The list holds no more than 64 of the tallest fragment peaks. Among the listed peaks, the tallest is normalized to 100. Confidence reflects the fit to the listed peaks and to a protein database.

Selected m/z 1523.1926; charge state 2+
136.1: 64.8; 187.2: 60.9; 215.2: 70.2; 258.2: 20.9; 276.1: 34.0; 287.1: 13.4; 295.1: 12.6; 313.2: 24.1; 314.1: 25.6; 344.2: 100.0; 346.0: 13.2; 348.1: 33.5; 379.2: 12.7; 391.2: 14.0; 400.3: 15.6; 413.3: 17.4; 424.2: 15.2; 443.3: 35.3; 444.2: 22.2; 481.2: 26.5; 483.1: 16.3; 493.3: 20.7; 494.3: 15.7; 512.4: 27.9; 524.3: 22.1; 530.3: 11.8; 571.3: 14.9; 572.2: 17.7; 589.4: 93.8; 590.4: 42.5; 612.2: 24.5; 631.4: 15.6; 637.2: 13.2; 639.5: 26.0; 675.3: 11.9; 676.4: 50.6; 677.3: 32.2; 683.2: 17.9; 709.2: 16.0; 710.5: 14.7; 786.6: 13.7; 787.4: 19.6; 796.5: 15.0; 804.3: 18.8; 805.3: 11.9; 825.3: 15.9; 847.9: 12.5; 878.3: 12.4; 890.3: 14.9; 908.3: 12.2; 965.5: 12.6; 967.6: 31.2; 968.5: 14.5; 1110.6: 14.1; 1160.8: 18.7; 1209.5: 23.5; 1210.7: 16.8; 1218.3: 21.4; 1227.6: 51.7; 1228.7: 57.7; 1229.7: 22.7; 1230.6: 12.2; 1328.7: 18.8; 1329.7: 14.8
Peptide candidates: no confident match

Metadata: The sample was obtained from Mus musculus. MS used: Orbitrap Fusion Lumos. Expect fragment mass errors of up to 0.5 m/z.